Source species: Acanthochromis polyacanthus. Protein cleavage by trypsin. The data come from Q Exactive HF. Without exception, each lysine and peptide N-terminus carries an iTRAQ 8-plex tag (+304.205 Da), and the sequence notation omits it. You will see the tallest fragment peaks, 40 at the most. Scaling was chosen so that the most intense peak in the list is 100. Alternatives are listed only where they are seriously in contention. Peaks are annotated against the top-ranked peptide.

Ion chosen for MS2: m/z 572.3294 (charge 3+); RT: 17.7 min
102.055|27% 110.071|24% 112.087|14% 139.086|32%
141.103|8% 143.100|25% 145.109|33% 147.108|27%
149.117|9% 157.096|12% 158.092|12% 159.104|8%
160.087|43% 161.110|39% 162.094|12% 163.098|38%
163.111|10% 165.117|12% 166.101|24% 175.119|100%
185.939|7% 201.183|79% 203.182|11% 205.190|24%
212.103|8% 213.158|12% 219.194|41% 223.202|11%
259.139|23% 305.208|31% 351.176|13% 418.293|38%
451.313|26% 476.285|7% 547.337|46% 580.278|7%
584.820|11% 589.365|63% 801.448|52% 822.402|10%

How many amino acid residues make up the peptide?
Number of residues: 12.

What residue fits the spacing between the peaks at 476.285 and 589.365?
The distance between the peaks is 113.080, which fits the residue mass of leucine or isoleucine (L/I), 113.084.

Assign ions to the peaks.
175.12 y1 | 589.37 y5 | 801.45 y7 | 547.34 b2 | 418.29 b1 | 102.06 imm. E | 259.14 y2-NH3 | 112.09 imm. R-NH3 | 158.09 y1-NH3 | 584.82 y10++ | 580.28 int. PNRPD | 476.29 y4

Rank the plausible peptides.
IEPNRPDITVTR (near certain, 99%)

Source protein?
Neural cell adhesion molecule 1b (A0A3Q1GY80), residues 60 to 71; the same sequence is also encoded elsewhere (other genes: 7).

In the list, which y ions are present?
y1, y4, y5, y7 and y10.